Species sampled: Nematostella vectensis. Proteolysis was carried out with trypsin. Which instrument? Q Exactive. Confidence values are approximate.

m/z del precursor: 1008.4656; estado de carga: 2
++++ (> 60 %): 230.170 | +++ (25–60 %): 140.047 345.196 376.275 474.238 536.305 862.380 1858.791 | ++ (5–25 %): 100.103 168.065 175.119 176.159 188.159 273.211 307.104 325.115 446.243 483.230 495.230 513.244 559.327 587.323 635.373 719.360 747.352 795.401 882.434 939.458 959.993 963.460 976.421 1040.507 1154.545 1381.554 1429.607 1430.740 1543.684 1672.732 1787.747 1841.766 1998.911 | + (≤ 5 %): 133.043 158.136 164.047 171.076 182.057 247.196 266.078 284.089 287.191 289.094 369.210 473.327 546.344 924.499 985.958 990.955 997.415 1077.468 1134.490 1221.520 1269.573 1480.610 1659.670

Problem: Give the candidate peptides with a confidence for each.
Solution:
1. (tmt)-DEIC(cam)DNTGSC(cam)VC(cam)K(tmt)	very strong

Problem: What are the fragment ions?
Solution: 133.04 imm. C(cam) | 230.17 whole tag | 345.20 b1 | 376.28 y1 | 446.24 a2 | 474.24 b2 | 536.31 y2 | 559.33 a3 | 587.32 b3 | 635.37 y3 | 719.36 a4 | 747.35 b4 | 795.40 y4 | 862.38 b5 | 882.43 y5 | 939.46 y6 | 976.42 b6 | 1040.51 y7 | 1077.47 b7 | 1134.49 b8 | 1154.55 y8 | 1221.52 b9 | 1269.57 y9 | 1381.55 b10 | 1429.61 y10 | 1480.61 b11